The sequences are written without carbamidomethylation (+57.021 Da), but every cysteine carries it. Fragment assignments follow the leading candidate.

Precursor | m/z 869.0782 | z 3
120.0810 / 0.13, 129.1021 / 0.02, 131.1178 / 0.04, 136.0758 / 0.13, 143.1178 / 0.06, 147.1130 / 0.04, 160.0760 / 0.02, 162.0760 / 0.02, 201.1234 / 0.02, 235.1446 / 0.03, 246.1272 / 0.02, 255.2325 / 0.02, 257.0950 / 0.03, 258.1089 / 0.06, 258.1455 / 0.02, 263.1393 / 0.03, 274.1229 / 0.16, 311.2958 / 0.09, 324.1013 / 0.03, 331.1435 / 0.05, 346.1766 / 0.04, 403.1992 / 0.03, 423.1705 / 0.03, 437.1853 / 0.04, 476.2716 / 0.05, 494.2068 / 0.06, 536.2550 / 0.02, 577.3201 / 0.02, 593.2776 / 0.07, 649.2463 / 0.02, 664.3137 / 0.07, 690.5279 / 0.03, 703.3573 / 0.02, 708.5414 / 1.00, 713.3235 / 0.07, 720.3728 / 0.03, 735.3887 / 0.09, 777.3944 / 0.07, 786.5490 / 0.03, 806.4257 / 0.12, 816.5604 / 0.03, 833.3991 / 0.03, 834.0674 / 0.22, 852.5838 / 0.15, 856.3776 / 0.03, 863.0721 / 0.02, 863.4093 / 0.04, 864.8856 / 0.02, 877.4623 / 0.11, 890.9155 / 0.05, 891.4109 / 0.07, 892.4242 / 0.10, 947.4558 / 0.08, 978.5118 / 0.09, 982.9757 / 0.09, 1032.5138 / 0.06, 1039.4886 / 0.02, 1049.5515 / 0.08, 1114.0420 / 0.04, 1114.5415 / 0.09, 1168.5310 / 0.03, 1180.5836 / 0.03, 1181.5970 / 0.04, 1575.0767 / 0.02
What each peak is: 274.1229 is b2, 136.0758 is imm(Y), 120.0810 is imm(F), 806.4257 is y8, 877.4623 is y9, 978.5118 is y10, 735.3887 is y7, 494.2068 is internal-CYVA, 476.2716 is y4, 437.1853 is b3, 863.4093 is p-NH3+++, 147.1130 is y1, 720.3728 is b6, 423.1705 is internal-CYV, 246.1272 is a2, 258.1455 is y2-H2O, 536.2550 is b4, 577.3201 is y5, 129.1021 is y1-H2O, 863.0721 is p-H2O+++
Sequences that fit:
1. LCYVALDFEQEMQTAAASTSLEK 99%
Mods: only the fixed ones | Calculated mass: 2604.2088 Da | Precursor error: +1.5 ppm | Cleavages seen: 11 of 22 | From protein: Actin, muscle-type A2 (P07837) | Residues: 217-239 | Organism: Bombyx mori | Stretches of unproven order: L1-C2, A5-L6, D7-Q13, A17-S18, S20-E22

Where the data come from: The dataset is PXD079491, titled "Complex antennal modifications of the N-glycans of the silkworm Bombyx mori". The specimen is from Bombyx mori. Sample conditions: extract: HILIC glycopeptide enrichment, trypsin in-solution digest. Protease used: trypsin. Run on Q Exactive HF, fragmented with HCD.